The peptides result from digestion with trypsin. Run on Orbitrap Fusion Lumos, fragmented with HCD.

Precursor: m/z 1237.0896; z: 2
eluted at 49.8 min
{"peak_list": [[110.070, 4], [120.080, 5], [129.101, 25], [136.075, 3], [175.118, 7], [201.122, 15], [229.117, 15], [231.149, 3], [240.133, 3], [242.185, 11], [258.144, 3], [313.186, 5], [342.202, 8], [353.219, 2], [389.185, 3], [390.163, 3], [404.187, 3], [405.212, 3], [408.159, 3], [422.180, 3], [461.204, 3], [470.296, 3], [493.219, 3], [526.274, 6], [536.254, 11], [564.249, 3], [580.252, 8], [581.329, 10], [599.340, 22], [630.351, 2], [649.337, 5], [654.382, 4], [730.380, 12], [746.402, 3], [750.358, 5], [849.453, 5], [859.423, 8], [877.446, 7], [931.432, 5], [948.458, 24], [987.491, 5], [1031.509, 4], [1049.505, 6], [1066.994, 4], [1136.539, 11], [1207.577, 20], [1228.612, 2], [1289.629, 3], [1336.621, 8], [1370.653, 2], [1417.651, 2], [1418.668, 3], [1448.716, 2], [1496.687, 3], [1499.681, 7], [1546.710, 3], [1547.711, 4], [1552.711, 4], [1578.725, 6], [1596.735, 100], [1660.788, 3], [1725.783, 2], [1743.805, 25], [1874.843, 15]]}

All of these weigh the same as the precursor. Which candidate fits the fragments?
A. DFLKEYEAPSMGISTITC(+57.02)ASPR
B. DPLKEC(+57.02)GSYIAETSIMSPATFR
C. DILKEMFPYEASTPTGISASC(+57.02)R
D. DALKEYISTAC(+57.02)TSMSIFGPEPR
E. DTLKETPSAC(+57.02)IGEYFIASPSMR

Choice C, DILKEMFPYEASTPTGISASC(+57.02)R.

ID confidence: high
Fragment annotation:
1596.735 → y15+
1743.805 → y16+
948.458 → y9+
599.340 → b5+
1207.577 → y12+
1874.843 → y17+
229.117 → b2+
201.122 → a2+
730.380 → b6+
242.185 → internal LK
1136.539 → y11+
536.254 → internal KEMF
581.329 → b5-H2O+
1336.621 → y13+
580.252 → y5+
342.202 → b3+
877.446 → b7+
1499.681 → y14+
175.118 → y1+
1578.725 → y15-H2O+
1049.505 → y10+
849.453 → a7+
750.358 → y7+
120.080 → F immonium
931.432 → y9-NH3+
408.159 → internal EMF
389.185 → internal KEM
422.180 → y3+
493.219 → y4+
136.075 → Y immonium
258.144 → internal KE
470.296 → b4+
240.133 → internal KE-H2O
461.204 → internal PYEA
1725.783 → y16-H2O+